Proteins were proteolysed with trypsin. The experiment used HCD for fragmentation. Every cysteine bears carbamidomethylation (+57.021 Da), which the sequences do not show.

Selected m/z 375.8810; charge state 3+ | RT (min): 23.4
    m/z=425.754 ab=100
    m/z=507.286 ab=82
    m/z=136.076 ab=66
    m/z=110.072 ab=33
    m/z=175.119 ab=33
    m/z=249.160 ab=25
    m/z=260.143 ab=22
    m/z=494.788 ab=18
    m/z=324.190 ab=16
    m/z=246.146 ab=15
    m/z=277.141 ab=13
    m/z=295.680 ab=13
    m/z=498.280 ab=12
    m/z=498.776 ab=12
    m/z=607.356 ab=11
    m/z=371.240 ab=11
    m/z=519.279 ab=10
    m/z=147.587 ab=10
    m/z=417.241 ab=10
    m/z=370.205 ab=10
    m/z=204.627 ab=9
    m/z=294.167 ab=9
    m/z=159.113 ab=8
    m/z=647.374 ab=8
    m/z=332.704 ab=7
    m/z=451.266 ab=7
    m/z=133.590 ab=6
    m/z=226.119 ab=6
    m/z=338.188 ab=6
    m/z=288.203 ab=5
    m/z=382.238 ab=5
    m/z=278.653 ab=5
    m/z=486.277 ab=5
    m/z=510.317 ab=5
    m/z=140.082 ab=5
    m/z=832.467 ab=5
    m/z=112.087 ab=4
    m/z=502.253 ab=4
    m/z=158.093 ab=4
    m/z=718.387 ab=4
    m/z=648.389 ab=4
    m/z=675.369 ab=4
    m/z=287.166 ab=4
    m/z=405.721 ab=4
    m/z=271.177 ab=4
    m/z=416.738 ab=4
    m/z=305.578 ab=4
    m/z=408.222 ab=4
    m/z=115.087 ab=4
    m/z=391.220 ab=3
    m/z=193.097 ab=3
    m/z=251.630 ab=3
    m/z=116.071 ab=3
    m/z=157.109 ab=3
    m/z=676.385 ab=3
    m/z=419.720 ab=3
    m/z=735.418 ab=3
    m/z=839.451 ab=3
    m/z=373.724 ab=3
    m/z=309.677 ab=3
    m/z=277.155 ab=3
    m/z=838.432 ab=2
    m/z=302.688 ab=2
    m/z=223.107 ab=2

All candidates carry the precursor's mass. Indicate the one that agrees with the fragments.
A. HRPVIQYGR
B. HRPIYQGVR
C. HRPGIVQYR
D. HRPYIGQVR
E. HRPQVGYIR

HRPQVGYIR, option E. The counts of b and y ions that match are 8 for A, 8 for B, 9 for C, 8 for D and 18 for E.

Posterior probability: 99%
Ion assignments:
ion	m/z
immonium H	110.07
immonium R-NH3	112.09
immonium Y	136.08
b_2++	147.59
y_1-H2O	157.11
y_1-NH3	158.09
y_1	175.12
int. PQ	226.12
int. YI-CO	249.16
b_4-NH3++	251.63
b_4++	260.14
y_2-NH3	271.18
b_2-NH3	277.14
int. YI	277.16
y_2	288.20
b_2	294.17
b_5++	309.68
b_6++	338.19
p-NH3+++	370.21
b_3	391.22
y_7-NH3++	408.22
y_7++	416.74
b_7++	419.72
y_3	451.27
y_8-NH3++	486.28
y_8++	494.79
b_4-NH3	502.25
b_4	519.28
y_5	607.36
a_6	647.37
b_6	675.37
y_6-NH3	718.39
y_6	735.42
y_7	832.47
b_7	838.43